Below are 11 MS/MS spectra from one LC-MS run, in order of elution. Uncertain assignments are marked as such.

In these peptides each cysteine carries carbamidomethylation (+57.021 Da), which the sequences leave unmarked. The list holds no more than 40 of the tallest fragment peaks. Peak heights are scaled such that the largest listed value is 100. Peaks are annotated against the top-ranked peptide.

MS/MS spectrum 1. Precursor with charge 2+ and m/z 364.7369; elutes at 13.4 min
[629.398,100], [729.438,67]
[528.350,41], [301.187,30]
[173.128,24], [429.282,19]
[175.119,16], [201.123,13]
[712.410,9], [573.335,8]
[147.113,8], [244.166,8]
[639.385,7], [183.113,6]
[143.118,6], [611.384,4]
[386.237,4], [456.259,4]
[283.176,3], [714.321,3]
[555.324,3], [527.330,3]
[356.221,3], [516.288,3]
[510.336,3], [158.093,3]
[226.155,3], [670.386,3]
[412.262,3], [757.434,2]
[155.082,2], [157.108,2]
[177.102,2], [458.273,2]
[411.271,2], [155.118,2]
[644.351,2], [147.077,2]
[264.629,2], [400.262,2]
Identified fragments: 147.113 (y1), 244.166 (y2), 301.187 (y3), 429.282 (y4), 528.350 (y5), 629.398 (y6), 201.123 (b2), 226.155 (y2-H2O), 283.176 (y3-H2O), 411.271 (y4-H2O), 611.384 (y6-H2O), 183.113 (b2-H2O), 173.128 (a2), 356.221 (parent-NH3²⁺), 155.082 (int(GP)), 386.237 (int(TVKG))
Matches: {"VTVKGPK": 0.99}
Bond coverage: 6 of 6

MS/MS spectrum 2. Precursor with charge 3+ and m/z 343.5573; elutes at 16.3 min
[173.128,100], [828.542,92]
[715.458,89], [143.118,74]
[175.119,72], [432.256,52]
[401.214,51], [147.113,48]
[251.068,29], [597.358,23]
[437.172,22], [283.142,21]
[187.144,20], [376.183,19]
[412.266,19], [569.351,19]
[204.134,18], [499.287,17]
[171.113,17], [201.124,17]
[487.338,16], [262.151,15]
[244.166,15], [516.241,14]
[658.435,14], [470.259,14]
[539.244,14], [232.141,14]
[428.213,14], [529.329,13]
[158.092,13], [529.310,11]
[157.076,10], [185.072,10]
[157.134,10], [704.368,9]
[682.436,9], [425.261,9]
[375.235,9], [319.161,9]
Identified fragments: 147.113 (y1), 432.256 (y3), 658.435 (y5)
Matches: {"RTILIERK": 0.55, "something unlisted": 0.45}

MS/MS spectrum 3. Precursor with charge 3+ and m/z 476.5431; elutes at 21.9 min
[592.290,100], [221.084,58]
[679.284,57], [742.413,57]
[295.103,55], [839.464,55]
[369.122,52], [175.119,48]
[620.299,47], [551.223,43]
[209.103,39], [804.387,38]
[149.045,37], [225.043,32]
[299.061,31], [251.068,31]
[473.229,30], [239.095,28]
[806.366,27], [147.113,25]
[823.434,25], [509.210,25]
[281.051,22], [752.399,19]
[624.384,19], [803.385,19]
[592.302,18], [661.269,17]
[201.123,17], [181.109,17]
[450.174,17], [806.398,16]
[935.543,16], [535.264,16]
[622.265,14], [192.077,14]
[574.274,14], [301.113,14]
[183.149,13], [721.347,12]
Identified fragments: 175.119 (y1), 450.174 (y3), 551.223 (y4), 622.265 (y5), 679.284 (y6), 473.229 (b4), 620.299 (b5), 806.366 (b7), 661.269 (y6-H2O), 592.302 (a5)
Matches: {"CRVGFEGATCDR": 0.99}
Bond coverage: 7 of 11

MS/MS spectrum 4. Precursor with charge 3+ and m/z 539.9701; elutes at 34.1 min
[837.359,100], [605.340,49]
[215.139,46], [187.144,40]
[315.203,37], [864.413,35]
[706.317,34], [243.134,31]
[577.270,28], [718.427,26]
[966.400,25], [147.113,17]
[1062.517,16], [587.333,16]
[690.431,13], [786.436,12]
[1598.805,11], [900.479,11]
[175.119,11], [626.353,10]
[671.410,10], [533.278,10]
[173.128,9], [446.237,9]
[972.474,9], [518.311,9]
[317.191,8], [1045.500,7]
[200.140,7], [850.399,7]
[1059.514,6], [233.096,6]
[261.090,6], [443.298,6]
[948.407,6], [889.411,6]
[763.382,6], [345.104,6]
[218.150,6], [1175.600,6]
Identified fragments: 147.113 (y1), 218.150 (y2), 315.203 (y3), 443.298 (y4), 671.410 (y6), 786.436 (y7), 900.479 (y8), 518.311 (b4), 605.340 (b5), 718.427 (b6), 1062.517 (b9), 1175.600 (b10), 200.140 (y2-H2O), 587.333 (b5-H2O), 1045.500 (b9-NH3), 690.431 (a6), 345.104 (int(NDD))
Matches: {"VRVYSLNDDLKPAK": 0.99}
Bond coverage: 10 of 13
Looks chimeric with: LEMEMEAAR (2+, m/z 540.25): 175.119 (y1), 243.134 (b2), 317.191 (y3), 446.237 (y4), 706.317 (y6), 837.359 (y7), 966.400 (y8)

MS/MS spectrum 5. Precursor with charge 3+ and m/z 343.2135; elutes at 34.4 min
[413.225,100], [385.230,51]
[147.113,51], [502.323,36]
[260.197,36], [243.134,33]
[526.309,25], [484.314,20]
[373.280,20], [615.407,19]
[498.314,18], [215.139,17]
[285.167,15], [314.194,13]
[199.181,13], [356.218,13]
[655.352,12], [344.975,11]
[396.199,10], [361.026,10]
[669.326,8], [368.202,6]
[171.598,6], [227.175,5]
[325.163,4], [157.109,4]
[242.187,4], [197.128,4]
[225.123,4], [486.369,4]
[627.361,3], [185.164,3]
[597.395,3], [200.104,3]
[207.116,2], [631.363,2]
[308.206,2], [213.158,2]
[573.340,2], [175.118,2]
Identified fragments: 147.113 (y1), 260.197 (y2), 373.280 (y3), 502.323 (y4), 615.407 (y5), 308.206 (y5²⁺), 285.167 (b2), 171.598 (b3²⁺), 413.225 (b4), 207.116 (b4²⁺), 526.309 (b5), 655.352 (b6), 242.187 (y2-H2O), 484.314 (y4-H2O), 597.395 (y5-H2O), 325.163 (b3-NH3), 396.199 (b4-NH3), 314.194 (a3), 385.230 (a4), 498.314 (a5), 627.361 (a6), 199.181 (int(LI-CO)), 215.139 (int(LE-CO)), 225.123 (int(LE-H2O)), 227.175 (int(LI)), 243.134 (int(LE)), 356.218 (int(LEL))
Matches: {"RQGALELIK": 0.99}
Bond coverage: 7 of 8

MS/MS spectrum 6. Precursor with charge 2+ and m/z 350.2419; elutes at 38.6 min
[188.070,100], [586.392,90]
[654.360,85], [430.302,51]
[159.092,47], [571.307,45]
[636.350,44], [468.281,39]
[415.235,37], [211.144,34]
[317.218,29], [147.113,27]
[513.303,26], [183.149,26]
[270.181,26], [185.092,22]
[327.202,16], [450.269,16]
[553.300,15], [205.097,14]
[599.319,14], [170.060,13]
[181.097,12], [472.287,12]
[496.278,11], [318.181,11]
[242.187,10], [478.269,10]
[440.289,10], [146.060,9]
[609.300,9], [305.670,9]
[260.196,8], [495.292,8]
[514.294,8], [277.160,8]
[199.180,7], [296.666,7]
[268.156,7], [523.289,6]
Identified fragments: 147.113 (y1), 317.218 (y3), 430.302 (y4), 586.392 (y6), 270.181 (b3), 242.187 (a3)
Matches: {"IGVLIGK": 0.85, "something unlisted": 0.15}
Bond coverage: 4 of 6

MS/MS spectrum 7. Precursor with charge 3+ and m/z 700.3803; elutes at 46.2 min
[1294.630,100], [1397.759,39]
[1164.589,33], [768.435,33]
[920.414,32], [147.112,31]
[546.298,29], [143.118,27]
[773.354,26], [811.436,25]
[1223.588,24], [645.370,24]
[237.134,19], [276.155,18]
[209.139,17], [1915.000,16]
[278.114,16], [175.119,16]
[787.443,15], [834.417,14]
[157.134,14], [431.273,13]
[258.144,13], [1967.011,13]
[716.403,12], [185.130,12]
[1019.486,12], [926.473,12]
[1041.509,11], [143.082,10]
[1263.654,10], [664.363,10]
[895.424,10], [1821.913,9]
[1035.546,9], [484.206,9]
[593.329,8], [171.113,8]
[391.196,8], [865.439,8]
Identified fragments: 147.112 (y1), 431.273 (y4), 546.298 (y5), 645.370 (y6), 716.403 (y7), 787.443 (y8), 1915.000 (y18), 185.130 (b2), 157.134 (a2)
Matches: {"LASTLVHLGEYQAAVDGARK": 0.90}
Bond coverage: 7 of 19

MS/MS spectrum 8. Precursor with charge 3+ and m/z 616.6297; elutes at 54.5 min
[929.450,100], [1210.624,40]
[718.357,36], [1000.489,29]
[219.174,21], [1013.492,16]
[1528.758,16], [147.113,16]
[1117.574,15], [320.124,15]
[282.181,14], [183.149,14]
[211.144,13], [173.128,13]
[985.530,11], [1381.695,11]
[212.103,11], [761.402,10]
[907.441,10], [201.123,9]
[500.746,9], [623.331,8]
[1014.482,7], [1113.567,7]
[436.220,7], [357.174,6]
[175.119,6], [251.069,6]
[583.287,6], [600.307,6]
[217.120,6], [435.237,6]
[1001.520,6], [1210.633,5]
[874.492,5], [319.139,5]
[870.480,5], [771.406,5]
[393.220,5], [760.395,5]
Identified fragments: 147.113 (y1), 435.237 (y3), 718.357 (y6), 929.450 (y8), 1000.489 (y9), 500.746 (y9²⁺), 1113.567 (y10), 1210.624 (y11), 1381.695 (y13), 1528.758 (y14), 320.124 (b3), 183.149 (int(PL-CO)), 211.144 (int(PL)), 212.103 (int(NP)), 282.181 (int(PLA)), 319.139 (int(FGN))
Matches: {"DGFFGNPLAPNPADKCK": 0.99}
Bond coverage: 9 of 16

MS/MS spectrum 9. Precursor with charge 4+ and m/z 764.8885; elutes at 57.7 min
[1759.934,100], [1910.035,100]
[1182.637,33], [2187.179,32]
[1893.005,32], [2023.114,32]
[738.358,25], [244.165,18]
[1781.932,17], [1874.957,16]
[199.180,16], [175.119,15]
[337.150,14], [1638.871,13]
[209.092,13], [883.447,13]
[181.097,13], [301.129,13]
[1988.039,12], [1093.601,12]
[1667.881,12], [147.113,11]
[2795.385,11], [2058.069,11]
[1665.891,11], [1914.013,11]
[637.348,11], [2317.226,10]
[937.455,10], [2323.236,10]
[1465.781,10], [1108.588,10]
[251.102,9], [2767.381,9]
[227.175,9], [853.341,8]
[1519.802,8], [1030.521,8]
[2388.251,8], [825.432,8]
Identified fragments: 147.113 (y1), 244.165 (y2), 1465.781 (y11), 1665.891 (y13), 1910.035 (y15), 637.348 (y15³⁺), 2023.114 (y16), 1093.601 (y17²⁺), 2323.236 (y18), 1893.005 (y15-NH3), 209.092 (b2-H2O), 337.150 (b3-H2O), 853.341 (b7-H2O), 2795.385 (b22-H2O)
Matches: {"EPQDTYHYLPFSLPHRRPHFFFPK": 0.90}
Bond coverage: 8 of 23

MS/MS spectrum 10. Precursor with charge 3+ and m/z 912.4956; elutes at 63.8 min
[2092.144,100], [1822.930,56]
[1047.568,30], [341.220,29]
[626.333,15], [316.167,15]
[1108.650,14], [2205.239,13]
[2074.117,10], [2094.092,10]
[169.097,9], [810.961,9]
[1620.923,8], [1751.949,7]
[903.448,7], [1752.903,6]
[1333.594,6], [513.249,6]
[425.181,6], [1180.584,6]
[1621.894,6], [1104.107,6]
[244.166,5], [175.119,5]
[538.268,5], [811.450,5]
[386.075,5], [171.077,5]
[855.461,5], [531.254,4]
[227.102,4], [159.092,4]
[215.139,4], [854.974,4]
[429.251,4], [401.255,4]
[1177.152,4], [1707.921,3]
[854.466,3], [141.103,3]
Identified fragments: 244.166 (y2), 341.220 (y3), 1108.650 (y11), 1620.923 (y16), 810.961 (y16²⁺), 1707.921 (y17), 854.466 (y17²⁺), 2092.144 (y21), 2205.239 (y22), 531.254 (b6), 2074.117 (y21-H2O), 513.249 (b6-H2O), 626.333 (b7-H2O), 141.103 (int(PA-CO)), 169.097 (int(PA)), 316.167 (int(PAF)), 429.251 (int(PAFL)), 854.974 (y17²⁺+i)
Matches: {"GGTPAFLPSSLSPQSSLPASRALATPPK": 0.90}
Bond coverage: 7 of 27

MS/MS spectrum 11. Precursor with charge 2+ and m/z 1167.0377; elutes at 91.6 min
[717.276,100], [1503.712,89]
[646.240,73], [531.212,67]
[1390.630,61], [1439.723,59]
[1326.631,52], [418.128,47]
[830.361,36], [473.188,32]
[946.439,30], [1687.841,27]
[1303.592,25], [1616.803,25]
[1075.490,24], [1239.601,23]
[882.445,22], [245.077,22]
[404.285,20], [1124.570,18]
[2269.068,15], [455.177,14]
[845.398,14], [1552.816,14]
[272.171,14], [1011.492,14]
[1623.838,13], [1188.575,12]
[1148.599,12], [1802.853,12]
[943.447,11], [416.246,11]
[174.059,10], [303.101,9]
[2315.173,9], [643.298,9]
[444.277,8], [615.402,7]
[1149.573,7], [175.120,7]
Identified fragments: 175.120 (y1), 272.171 (y2), 643.298 (y5), 845.398 (y7), 946.439 (y8), 1075.490 (y9), 1188.575 (y10), 1303.592 (y11), 1390.630 (y12), 1503.712 (y13), 1616.803 (y14), 1687.841 (y15), 1802.853 (y16), 174.059 (b1), 303.101 (b2), 418.128 (b3), 531.212 (b4), 646.240 (b5), 717.276 (b6), 830.361 (b7), 943.447 (b8), 882.445 (y8-CH4SO), 1011.492 (y9-CH4SO), 1124.570 (y10-CH4SO), 1239.601 (y11-CH4SO), 1326.631 (y12-CH4SO), 1439.723 (y13-CH4SO), 1623.838 (y15-CH4SO), 245.077 (int(ED)), 473.188 (int(EDLD))
Matches: {"(+42.01)-MEDLDALLSDLETTTSHM(+15.99)PR": 0.99}
Bond coverage: 16 of 19

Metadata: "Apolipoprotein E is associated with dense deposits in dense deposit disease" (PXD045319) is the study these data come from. Species of origin: Homo sapiens. The study compares the glomerular proteome of two forms of C3 glomerulopathy, dense deposit disease and C3 glomerulonephritis, to explain why deposits appear dense only in dense deposit disease. Glomeruli were laser-microdissected from kidney biopsies of patient cases and controls and analysed by label-free LC-MS/MS. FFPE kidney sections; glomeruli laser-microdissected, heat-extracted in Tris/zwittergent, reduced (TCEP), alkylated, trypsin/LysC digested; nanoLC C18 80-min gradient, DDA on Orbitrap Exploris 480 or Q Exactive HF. Proteins were proteolysed with trypsin.